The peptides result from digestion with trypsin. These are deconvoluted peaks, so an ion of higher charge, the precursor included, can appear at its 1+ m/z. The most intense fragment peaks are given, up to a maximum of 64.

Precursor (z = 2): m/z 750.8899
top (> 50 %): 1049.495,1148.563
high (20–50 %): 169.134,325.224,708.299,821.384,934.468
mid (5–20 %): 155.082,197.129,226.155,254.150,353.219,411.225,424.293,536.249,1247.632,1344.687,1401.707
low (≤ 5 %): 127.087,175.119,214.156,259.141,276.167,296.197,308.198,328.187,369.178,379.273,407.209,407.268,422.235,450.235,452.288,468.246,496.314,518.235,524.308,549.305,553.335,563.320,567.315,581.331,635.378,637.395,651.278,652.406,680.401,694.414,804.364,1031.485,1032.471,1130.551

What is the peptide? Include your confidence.
#1 VGPVVDILGDEMTR	almost certain

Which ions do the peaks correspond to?
int GP-CO 127.087, int GP 155.082, int PV-CO 169.134, y1 175.119, int PV 197.129, a3 226.155, b3 254.150, y2-NH3 259.141, y2 276.167, int PVV 296.197, a4 325.224, int VDI 328.187, b4 353.219, y3 407.209, int PVVD 411.225, a5 424.293, b5 452.288, y4-H2O 518.235, int PVVDI 524.308, y4 536.249, b6-H2O 549.305, b6 567.315, int PVVDIL 637.395, y5 651.278, a7 652.406, b7 680.401, y6 708.299, y7-NH3 804.364, y7 821.384, y8 934.468, y9-H2O 1031.485, y9-NH3 1032.471, y9 1049.495, y10-H2O 1130.551, y10 1148.563, y11 1247.632, y12 1344.687, y13 1401.707